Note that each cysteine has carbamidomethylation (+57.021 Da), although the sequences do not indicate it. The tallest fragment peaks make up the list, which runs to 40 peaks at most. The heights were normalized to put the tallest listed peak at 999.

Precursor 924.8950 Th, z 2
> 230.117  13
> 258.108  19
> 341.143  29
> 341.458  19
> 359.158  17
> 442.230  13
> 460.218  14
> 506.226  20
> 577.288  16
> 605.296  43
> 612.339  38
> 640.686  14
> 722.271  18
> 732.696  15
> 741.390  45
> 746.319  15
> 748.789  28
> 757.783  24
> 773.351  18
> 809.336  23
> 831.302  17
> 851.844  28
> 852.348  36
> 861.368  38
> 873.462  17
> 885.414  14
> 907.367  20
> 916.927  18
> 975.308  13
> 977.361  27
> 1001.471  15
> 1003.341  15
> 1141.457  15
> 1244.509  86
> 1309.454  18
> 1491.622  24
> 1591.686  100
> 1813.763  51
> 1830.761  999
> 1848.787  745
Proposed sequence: QETFVY[Phospho]EMESHAIGK
Confidence in the match: secure, 99%
Cleavages seen: 9 of 14
Source protein: snRNA-activating protein complex subunit 3 (SNAPC3, Q92966)
Residues whose order the peaks leave open: Q1-E2, S10-G14
Interpreted peaks:
1848.787	prec
1591.686	y13
1244.509	y10
741.390	y7
605.296	b5
612.339	y6
852.348	y14-NH3^2
341.143	b3-H2O
851.844	b14^2
977.361	b7
757.783	b12-H2O^2
506.226	b4
258.108	b2
722.271	b11-H2O^2
359.158	b3
831.302	b6-NH3
1001.471	y9
230.117	a2

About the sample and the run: organism=Homo sapiens. Experimental condition: strain: HEK293T; material: cell lysate; extract: TiO2 phosphopeptide enrichment. The protein sample was treated with trypsin for digestion.